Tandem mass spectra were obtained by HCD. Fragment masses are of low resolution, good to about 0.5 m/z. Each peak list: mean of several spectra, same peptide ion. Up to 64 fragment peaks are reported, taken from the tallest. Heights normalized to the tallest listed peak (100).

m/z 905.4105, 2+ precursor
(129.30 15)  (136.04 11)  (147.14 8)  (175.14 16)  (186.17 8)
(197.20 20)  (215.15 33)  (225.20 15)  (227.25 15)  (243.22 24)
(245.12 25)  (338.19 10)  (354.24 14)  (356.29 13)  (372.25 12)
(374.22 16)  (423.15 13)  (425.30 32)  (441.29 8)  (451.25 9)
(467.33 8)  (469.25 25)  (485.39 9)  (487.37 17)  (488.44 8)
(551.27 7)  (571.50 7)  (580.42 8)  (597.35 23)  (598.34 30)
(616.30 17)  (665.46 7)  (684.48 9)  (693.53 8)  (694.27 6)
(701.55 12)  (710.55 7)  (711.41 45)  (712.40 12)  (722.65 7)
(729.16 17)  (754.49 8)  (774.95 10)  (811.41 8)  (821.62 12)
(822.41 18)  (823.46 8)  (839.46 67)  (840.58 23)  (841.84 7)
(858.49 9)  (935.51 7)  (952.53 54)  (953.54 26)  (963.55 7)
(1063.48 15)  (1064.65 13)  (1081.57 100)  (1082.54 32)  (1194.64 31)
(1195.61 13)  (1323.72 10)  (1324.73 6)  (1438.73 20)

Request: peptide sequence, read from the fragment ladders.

Precursor m/z = 905.4105, charge = 2+, neutral mass = 1808.806 Da.

In the y series, reading runs from the C-terminus and begins at water plus a proton (19.018):
y1 175.14: +156.12 = R
y2 338.19: +163.05 = Y
y3 425.30: +87.11 = S
y5 597.35: +172.05 = a gap (could be A + T, or D + G, in either order)
y6 711.41: +114.06 = N
y7 839.46: +128.05 = K/Q
y8 952.53: +113.07 = L/I
y9 1081.57: +129.04 = E
y10 1194.64: +113.07 = L/I
y11 1323.72: +129.08 = E
y12 1438.73: +115.01 = D
MH+ exceeds the last y ion by 371.08, corresponding to residues not identified by this step

b-ion series, N-terminus onward, starting at 1.007 (a proton):
b2 243.22: +242.21 = a gap (could be E + L/I, or K/Q + N, in either order)
b3 372.25: +129.03 = E
b4 487.37: +115.12 = D
b5 616.30: +128.93 = E
b7 858.49: +242.19 = a gap (could be E + L/I, or K/Q + N, in either order)

Putting the steps together: <242.21>EDELEL(K/Q)N<172.05>SYR. This is not a full sequence. Read L as L or I.

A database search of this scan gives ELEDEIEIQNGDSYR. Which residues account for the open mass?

242.21 Da is EL, whose residues add up to 242.127.
172.05 Da is GD, whose residues add up to 172.048.
Total: 1808.806 Da calculated, 1808.806 Da from the precursor.

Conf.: 0.99
Explained peaks: 175.14 = y1 +R; 338.19 = y2 +Y; 425.30 = y3 +S; 597.35 = y5 +GD; 711.41 = y6 +N; 839.46 = y7 +Q; 952.53 = y8 +I; 1081.57 = y9 +E; 1194.64 = y10 +I; 1323.72 = y11 +E; 1438.73 = y12 +D; 243.22 = b2 +EL; 372.25 = b3 +E; 487.37 = b4 +D; 616.30 = b5 +E; 858.49 = b7 +IE; 694.27 = y6-NH3; 822.41 = y7-NH3; 935.51 = y8-NH3; 1063.48 = y9-H2O; 225.20 = b2-H2O; 354.24 = b3-H2O; 469.25 = b4-H2O; 598.34 = b5-H2O; 215.15 = a2; 136.04 = Y immonium; 712.40 = y6 isotope; 823.46 = y7-NH3 isotope; 840.58 = y7 isotope; 1082.54 = y9 isotope; 1324.73 = y11 isotope